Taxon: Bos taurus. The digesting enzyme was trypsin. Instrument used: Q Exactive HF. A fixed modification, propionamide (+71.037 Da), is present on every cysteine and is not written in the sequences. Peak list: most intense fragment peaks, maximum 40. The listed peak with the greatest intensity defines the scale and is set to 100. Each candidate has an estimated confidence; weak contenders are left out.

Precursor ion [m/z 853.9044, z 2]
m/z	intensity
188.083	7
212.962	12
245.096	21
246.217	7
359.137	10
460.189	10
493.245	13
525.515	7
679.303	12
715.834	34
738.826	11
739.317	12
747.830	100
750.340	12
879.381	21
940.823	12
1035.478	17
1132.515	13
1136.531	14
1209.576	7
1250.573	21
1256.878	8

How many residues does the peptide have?
The peptide is 16 residues long.

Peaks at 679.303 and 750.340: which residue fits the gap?
Between the peaks lies a gap of 71.037, matching alanine (A), for which the residue mass is 71.037.

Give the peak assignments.
internal-PM(ox) 245.10
internal-PM(ox)N 359.14
internal-PM(ox)NT 460.19
y4 493.25
y6 679.30
y14-CH4SO++ 715.83
y14-H2O++ 738.83
y14-NH3++ 739.32
y14++ 747.83
y7 750.34
y8 879.38
y10 1035.48
y11 1136.53
y12 1250.57

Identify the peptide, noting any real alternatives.
VLPM(ox)NTGVEAGETACK
Confidence: 0.99

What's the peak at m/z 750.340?
The peak at m/z 750.340 comes from y7, that is, the last 7 residues (AGETACK), charge 1+.